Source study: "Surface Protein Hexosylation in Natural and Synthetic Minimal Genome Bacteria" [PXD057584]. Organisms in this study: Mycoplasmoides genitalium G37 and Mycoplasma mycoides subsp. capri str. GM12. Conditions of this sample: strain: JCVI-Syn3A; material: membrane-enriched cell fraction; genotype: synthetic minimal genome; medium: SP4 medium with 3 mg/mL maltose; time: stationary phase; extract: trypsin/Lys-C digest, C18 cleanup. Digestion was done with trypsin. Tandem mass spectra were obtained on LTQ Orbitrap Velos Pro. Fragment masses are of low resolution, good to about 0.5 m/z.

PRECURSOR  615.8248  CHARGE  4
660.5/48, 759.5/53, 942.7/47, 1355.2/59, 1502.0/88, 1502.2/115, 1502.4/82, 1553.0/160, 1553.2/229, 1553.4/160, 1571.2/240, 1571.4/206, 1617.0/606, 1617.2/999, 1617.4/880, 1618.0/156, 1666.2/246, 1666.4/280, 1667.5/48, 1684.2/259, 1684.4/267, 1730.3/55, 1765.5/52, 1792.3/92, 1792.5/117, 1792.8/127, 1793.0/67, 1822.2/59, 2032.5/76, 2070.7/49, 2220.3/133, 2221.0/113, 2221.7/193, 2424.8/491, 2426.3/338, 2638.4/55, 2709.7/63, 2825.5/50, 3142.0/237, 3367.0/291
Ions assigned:
1571.2 → y14
1684.4 → y15
942.7 → y17++
1553.2 → y14-H2O
1666.2 → y15-H2O
660.5 → b7-H2O
759.5 → b8-H2O
Peptide: SGFDGITVIASNPVDVITHVYQK, 0.60; else none of these, 0.40
Neutral mass: 2459.270 Da